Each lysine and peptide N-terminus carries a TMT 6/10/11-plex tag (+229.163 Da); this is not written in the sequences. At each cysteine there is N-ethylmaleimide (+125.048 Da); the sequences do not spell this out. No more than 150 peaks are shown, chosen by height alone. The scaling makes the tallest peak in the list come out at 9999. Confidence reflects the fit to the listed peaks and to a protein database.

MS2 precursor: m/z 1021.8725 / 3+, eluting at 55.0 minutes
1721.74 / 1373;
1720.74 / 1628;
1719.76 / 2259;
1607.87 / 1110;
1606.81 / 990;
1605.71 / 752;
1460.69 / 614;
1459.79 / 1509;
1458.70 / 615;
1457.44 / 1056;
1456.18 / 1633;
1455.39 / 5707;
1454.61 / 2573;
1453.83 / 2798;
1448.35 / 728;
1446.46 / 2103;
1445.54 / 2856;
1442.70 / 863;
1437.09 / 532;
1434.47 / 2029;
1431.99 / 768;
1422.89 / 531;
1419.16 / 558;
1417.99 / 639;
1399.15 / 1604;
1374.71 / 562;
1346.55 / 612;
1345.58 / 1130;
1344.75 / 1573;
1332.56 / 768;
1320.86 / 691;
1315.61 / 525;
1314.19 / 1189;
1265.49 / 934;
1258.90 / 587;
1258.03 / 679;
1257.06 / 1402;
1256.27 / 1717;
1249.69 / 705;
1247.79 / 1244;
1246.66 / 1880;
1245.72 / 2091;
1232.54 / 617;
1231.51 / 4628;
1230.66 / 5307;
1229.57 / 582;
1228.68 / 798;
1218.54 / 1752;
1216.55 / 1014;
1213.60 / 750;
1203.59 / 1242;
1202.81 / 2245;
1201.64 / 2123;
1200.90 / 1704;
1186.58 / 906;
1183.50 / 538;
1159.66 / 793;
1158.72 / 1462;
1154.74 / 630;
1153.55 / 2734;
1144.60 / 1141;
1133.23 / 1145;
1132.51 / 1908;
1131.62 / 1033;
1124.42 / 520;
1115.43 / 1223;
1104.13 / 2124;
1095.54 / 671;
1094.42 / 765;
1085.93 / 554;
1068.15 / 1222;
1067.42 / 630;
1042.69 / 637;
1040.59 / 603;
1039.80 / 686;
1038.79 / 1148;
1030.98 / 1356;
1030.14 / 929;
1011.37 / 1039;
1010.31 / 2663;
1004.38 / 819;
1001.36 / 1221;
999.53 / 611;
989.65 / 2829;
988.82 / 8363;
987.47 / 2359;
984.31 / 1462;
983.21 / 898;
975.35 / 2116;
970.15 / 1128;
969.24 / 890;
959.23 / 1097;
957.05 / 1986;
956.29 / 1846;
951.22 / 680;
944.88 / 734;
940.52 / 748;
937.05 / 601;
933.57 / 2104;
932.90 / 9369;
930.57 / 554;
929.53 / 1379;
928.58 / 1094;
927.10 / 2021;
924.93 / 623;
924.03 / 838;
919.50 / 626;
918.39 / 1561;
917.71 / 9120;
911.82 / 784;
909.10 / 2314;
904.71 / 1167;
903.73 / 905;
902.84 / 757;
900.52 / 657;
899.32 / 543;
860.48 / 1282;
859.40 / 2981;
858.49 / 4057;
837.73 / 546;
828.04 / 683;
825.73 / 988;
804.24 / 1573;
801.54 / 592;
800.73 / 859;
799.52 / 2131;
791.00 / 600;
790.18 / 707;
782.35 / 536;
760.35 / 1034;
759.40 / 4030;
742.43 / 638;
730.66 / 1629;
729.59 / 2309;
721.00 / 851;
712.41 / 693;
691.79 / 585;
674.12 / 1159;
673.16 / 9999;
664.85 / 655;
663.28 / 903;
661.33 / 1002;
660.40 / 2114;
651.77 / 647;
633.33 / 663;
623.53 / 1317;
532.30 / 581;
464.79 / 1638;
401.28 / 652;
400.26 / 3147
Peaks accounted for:
799.52 y(5)
400.26 y(5)++
928.58 y(6) +E
464.79 y(6)++
1158.72 y(8) +TE
1245.72 y(9) +S
623.53 y(9)++
1344.75 y(10) +V
1459.79 y(11) +D
1606.81 y(12) +F
804.24 y(12)++
917.71 y(14)++ +NL
1202.81 y(19)++
660.40 b(4)
759.40 b(5) +V
858.49 b(6) +V
987.47 b(7) +E
1230.66 b(9) +QD
729.59 b(11)++ +NL
1719.76 b(13) +FD
1133.23 b(18)++
1445.54 b(22)++
1228.68 y(9)-NH3
1442.70 y(11)-NH3
1213.60 b(9)-NH3
673.16 y(10)++ or b(10)++
661.33 b(4) 13C
760.35 b(5) 13C
1159.66 y(8) 13C
1229.57 y(9)-NH3 13C
1231.51 b(9) 13C
1246.66 y(9) 13C
1345.58 y(10) 13C
1460.69 y(11) 13C
1607.87 y(12) 13C
1720.74 b(13) 13C
Proposed peptide: SSQQVVEQDNLFDVSTEEGPIKR - 0.99
Modified residues: only the fixed ones; Theoretical neutral mass: 3062.5926 Da; Precursor mass error: +1.0 ppm; Explained intensity: 36%; Bonds covered: 13 of 22; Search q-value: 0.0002; Protein match: Protein RRP5 homolog (Pdcd11, Q6NS46)

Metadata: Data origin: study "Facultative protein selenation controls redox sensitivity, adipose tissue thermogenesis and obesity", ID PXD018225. The sample is from Mus musculus. Protein digestion was performed with trypsin. The spectra come from LTQ Orbitrap Velos, and fragmentation was by CID. Expect fragment mass errors of up to 0.5 m/z.